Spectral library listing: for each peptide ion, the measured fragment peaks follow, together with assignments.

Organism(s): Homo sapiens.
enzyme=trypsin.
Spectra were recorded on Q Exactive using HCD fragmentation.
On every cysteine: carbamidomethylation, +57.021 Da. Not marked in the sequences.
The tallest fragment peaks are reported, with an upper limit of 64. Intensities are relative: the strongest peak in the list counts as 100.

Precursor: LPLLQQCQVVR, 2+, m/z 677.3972
101.07 20 <imm(Q)>, 102.06 21, 110.07 26, 120.08 100
129.10 64, 130.07 22, 136.08 50, 147.12 36
173.13 36, 175.12 71 <y1>, 183.15 65 <a2>, 186.13 23
201.13 97, 211.15 77 <b2>, 229.12 27, 233.14 18
249.12 34, 261.13 20, 262.15 29, 277.12 74
292.08 42, 298.14 23, 318.19 30, 324.23 40 <b3>
374.22 19, 375.24 23, 471.29 29, 508.28 18
527.78 20, 546.31 78, 616.39 28, 620.85 70 <y10++>
652.33 18, 659.38 36, 661.35 50 <y5>, 662.34 27
731.41 60, 744.34 24, 776.38 33, 777.36 33
781.37 23, 789.41 41 <y6>, 804.40 18, 805.41 31
829.44 32, 843.41 27, 844.47 26, 872.44 18
880.42 19, 917.48 65 <y7>, 941.42 70, 942.55 21
947.50 28, 948.51 46, 949.49 21, 962.47 26
963.45 63, 1030.55 50 <y8>, 1031.54 22, 1040.48 20
1076.57 41, 1088.48 23, 1127.51 52, 1143.64 31 <y9>
ID confidence: 0.99

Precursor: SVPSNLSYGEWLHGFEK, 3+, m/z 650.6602
136.08 56 <imm(Y)>, 147.11 42 <y1>, 155.12 33, 157.10 18
159.12 100 <a2>, 171.12 22, 175.12 22, 183.15 29
185.10 23, 187.11 30 <b2>, 199.11 20, 201.13 21
203.12 39, 211.15 25, 215.14 19, 229.12 22
231.12 33, 243.14 18, 249.13 37, 279.14 24
283.15 22, 294.18 18, 299.14 27 <int PSN>, 312.19 22
318.18 23, 480.25 28 <y4>, 557.97 18, 569.32 21
573.34 18, 574.34 18, 579.32 19, 588.63 34
588.96 30, 592.84 19, 593.35 92, 617.31 35 <y5>
642.37 19, 682.39 19, 730.39 23 <y6>, 744.45 33
759.43 26, 787.45 19, 811.45 54, 833.90 18 <y14++>
861.47 27, 873.49 45, 874.50 52, 882.44 23 <y15++>
882.93 23, 916.48 19 <y7>, 924.53 20, 940.50 18
986.57 19, 987.58 49, 988.56 21, 1029.60 20
1053.57 27, 1059.57 19, 1069.59 28, 1087.66 29
1088.64 63, 1102.54 33 <y9>, 1265.58 21, 1352.64 33 <y11>
ID confidence: 0.99

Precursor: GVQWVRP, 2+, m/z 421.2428
70.07 86 <imm(P)>, 72.08 52 <imm(V)>, 74.06 4, 84.05 22 <imm(Q-NH3)>
84.08 18, 86.10 99, 88.04 10, 101.07 38 <imm(Q)>
102.06 21, 104.05 5, 110.07 20, 112.09 4 <imm(R-NH3)>
116.07 13 <y1>, 120.08 37, 129.10 100 <a2>, 130.09 8
134.05 7, 136.08 11, 147.11 19, 157.10 30 <b2>
157.13 9, 169.14 15, 173.13 29, 175.12 16
183.15 13, 185.10 9, 185.13 6, 186.09 7
197.13 9, 201.13 14, 211.15 5, 219.15 6
244.17 14, 251.15 3, 260.20 7, 272.18 21 <y2>
285.16 7 <b3>, 288.21 11, 297.12 5, 334.19 32
348.09 4, 366.18 11, 371.25 15 <y3>, 442.26 4
445.28 11, 460.27 3, 513.36 5, 545.34 8
553.30 4, 556.32 5, 557.33 38 <y4>, 574.32 5
578.26 10, 594.31 3, 631.35 6, 642.40 15
645.37 8, 656.40 3, 658.43 7, 668.36 9 <y5-NH3>
685.39 28 <y5>, 691.35 4, 744.44 6, 745.46 9
ID confidence: 0.98